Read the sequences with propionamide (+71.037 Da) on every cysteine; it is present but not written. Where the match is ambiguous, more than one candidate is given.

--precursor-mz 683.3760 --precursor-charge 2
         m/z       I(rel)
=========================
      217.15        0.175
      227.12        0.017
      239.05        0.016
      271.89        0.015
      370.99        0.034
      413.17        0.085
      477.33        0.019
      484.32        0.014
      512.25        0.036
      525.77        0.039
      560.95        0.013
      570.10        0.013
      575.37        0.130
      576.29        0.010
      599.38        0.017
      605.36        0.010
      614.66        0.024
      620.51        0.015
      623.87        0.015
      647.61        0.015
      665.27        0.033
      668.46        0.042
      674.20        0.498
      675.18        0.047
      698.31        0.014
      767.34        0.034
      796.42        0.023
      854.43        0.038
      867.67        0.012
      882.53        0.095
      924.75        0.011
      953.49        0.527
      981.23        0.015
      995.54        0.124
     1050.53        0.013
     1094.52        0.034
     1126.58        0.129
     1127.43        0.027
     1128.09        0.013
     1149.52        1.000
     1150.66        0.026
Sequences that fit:
#1 GVLDGGAQRVPVPT: almost certain
Calculated monoisotopic mass: 1364.7412 Da
Precursor error: -2.8 ppm
Explained intensity: 76%
Backbone bonds with an ion: 6 of 13
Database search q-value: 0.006
Organism: Eubacterium maltosivorans
Neutral mass: 1364.737 Da
Specificity: one end was not made by the enzyme
Order taken from the database: G1-A7, P13-T14
Peak identities:
217.15	y(2)
413.17	y(4)
512.25	y(5)
668.46	y(6)
796.42	y(7)
698.31	b(8)
854.43	b(9)
953.49	b(10)
1050.53	b(11)
525.77	b(11)++
1149.52	b(12)
575.37	b(12)++
674.20	precursor-H2O++
1150.66	b(12) M+1

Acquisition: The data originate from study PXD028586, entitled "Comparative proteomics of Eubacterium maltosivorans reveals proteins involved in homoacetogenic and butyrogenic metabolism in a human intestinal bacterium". The sample derives from Eubacterium maltosivorans. Eubacterium maltosivorans, a human intestinal acetogen, was grown on lactate plus acetate, on H2/CO2, or on glucose to find proteins involved in lactate use and in the Wood-Ljungdahl pathway. Cell proteomes from each growth condition (three biological replicates each) were compared. Experimental condition: material: cells; time: late exponential phase. The digestion used trypsin. Tandem mass spectra were obtained on LTQ Orbitrap by means of CID fragmentation. Expect fragment mass errors of up to 0.5 m/z.